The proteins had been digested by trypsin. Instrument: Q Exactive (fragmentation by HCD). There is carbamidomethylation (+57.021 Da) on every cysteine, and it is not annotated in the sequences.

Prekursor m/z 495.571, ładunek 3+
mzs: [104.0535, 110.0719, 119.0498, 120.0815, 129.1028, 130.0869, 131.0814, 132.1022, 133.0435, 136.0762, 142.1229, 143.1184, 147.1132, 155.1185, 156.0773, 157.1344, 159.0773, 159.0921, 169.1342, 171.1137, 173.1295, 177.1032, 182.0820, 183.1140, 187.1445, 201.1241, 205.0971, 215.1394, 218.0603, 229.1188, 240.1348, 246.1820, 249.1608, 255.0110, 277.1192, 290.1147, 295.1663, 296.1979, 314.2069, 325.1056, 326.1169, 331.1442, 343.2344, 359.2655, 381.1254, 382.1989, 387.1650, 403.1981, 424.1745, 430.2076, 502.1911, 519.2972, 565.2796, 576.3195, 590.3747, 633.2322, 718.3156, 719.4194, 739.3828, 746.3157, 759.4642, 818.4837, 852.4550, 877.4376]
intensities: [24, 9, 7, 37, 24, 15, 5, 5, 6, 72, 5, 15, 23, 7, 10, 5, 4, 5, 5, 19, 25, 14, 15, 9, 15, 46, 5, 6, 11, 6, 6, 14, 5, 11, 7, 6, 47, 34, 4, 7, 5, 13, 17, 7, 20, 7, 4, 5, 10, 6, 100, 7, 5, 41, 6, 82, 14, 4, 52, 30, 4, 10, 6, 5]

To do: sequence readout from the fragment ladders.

The precursor's neutral mass is 1483.691 Da, given m/z 495.571 and charge 3+.

The y-ion series, read from the C-terminus, with a start of 19.018 (water plus a proton):
y1 147.1132: +128.0954 = K
y2 246.1820: +99.0688 = V
y3 359.2655: +113.0835 = L/I
y4 519.2972: +160.0317 = C(+57.02)
y5 576.3195: +57.0223 = G
y6 739.3828: +163.0633 = Y
MH+ - last y ion: 745.32 = unidentified residues

b series read N-terminus first; origin at a proton (1.007):
b? 387.1650: +386.1577 = unidentified residues
b? 502.1911: +115.0261 = D
b? 633.2322: +131.0411 = M
b? 746.3157: +113.0835 = L/I

The steps fix [386.1577 Da]DMLYGCLVK, where a mass stands for residues that they leave open. Read L as L or I.

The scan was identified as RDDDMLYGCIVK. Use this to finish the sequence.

RDD accounts for the 386.1577 gap (calc. 386.155).
Total: 1483.680 Da calculated, 1483.691 Da from the precursor.

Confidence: high, 99%
Fragment ions: {"502.1911": "b4", "633.2322": "b5", "136.0762": "imm Y", "739.3828": "y6", "576.3195": "y5", "746.3157": "b6", "104.0535": "imm M", "129.1028": "y1-H2O", "147.1132": "y1", "381.1254": "int. YGC", "130.0869": "y1-NH3", "246.1820": "y2", "331.1442": "int. GCI", "218.0603": "int. GC", "519.2972": "y4", "359.2655": "y3", "133.0435": "imm C(cam)", "387.1650": "b3"}